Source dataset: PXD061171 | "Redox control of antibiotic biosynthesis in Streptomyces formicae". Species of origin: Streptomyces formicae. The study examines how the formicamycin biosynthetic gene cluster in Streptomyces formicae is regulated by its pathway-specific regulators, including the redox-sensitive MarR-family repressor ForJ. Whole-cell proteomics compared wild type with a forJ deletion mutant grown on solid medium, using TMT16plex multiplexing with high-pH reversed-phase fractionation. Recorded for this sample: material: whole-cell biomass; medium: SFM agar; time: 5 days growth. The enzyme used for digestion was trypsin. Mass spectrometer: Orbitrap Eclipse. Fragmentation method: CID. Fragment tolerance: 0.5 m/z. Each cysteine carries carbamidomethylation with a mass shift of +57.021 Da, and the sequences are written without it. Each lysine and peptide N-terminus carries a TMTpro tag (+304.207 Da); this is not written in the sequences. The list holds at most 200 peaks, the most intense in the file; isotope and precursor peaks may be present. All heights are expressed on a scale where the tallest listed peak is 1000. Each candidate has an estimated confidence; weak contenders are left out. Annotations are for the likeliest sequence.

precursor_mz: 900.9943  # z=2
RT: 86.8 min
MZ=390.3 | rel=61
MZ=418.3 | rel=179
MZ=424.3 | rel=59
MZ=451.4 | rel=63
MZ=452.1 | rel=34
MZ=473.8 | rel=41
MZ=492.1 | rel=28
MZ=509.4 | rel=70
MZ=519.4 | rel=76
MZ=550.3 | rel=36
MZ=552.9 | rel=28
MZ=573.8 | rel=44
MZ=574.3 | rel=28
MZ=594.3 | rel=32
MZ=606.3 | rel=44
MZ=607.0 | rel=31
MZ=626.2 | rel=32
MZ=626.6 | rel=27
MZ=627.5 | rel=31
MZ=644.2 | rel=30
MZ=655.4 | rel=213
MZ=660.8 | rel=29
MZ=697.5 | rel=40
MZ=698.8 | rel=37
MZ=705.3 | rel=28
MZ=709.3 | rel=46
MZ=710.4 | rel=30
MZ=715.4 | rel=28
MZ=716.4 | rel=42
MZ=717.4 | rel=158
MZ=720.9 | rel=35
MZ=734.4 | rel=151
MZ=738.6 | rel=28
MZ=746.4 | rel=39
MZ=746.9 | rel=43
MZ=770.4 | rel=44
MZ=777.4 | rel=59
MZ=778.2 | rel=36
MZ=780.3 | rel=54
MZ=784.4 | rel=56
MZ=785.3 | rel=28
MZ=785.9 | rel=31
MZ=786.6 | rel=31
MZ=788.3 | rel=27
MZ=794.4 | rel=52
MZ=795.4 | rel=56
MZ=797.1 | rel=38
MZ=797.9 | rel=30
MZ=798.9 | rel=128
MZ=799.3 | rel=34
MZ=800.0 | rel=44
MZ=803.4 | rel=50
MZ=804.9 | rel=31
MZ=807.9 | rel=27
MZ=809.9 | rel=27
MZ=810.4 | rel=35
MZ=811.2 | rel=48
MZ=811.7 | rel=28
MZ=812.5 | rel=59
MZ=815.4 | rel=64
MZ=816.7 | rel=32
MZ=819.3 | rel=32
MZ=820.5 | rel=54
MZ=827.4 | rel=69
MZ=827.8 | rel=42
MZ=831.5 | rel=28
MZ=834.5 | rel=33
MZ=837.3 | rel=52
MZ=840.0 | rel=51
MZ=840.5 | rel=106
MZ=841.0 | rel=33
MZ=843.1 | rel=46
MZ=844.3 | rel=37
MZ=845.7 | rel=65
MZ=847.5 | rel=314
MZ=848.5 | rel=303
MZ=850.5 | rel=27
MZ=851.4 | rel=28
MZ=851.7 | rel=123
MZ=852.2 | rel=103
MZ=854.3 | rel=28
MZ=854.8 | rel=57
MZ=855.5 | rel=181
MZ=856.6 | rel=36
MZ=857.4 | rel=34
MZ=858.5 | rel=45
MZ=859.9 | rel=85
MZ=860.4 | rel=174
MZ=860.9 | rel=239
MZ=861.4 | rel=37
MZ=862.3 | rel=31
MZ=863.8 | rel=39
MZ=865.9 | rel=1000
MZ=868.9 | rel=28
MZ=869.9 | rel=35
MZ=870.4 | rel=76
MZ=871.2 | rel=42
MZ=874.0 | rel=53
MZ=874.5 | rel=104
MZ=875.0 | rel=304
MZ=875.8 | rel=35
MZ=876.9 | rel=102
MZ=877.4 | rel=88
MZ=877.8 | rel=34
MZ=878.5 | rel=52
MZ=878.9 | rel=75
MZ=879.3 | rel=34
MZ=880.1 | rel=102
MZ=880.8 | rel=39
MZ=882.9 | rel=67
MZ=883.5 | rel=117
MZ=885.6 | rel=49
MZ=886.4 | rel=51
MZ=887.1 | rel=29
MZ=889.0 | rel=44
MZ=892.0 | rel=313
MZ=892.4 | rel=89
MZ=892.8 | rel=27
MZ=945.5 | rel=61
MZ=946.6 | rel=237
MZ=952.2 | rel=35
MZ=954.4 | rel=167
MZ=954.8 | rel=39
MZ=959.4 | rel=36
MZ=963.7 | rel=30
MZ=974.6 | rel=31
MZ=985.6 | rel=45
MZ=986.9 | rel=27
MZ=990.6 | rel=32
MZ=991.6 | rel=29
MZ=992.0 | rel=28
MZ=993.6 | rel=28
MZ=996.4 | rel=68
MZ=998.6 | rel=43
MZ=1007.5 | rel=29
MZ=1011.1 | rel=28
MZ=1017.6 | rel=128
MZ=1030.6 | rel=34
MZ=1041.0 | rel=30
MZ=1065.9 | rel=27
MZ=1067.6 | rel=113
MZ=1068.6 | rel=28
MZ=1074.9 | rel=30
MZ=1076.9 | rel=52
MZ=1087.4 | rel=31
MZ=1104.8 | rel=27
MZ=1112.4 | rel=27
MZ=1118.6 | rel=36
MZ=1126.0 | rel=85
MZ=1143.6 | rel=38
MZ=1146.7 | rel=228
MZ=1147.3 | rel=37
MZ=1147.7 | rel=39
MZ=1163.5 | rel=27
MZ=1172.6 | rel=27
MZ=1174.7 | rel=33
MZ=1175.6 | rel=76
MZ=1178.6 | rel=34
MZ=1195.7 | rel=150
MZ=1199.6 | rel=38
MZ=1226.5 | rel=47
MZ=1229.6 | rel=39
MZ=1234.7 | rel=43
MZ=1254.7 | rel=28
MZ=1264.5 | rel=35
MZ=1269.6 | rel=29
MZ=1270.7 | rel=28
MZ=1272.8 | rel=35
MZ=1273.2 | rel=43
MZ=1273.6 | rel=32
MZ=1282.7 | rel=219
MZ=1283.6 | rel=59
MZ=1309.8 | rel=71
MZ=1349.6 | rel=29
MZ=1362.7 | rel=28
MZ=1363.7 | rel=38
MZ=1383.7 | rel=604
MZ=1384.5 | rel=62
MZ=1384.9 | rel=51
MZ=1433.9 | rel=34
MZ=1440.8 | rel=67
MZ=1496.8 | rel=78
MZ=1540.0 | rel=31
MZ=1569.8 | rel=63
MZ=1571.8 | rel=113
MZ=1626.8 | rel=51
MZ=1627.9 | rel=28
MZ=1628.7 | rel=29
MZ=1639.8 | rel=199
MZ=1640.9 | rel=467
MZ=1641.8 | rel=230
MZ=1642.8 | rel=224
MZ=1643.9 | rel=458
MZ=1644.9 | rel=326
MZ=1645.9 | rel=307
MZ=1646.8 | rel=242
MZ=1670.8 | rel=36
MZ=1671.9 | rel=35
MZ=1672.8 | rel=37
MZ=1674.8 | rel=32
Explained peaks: y5 655.4 | y6 784.4 | y7 855.5 | y8 954.4 | y9 1067.6 | y10 1195.7 | y11 1282.7 | y12 1383.7 | b1 418.3 | b2 519.4 | b4 734.4 | b5 847.5 | b6 946.6 | b7 1017.6 | b8 1146.7 | b9 1309.8 | b10 1440.8 | b11 1540.0 | b12 1626.8 | y10-NH3 1178.6 | b4-H2O 716.4 | b4-NH3 717.4 | a1 390.3 | prec-H2O++ 892.0 | y6 13C 785.3 | y7 13C 856.6 | y9 13C 1068.6 | y11 13C 1283.6 | b12 13C 1627.9
Candidate sequences:
- LTSQIVAEYMVSR (prob. 0.99)
Modified residues: only the fixed ones
Molecular formula: C73[13C]7H134N18[15N]2O24S
Intensity explained: 26%
Bonds covered: 12 of 12
Precursor neutral mass: 1799.974 Da
Stretches of unproven order: none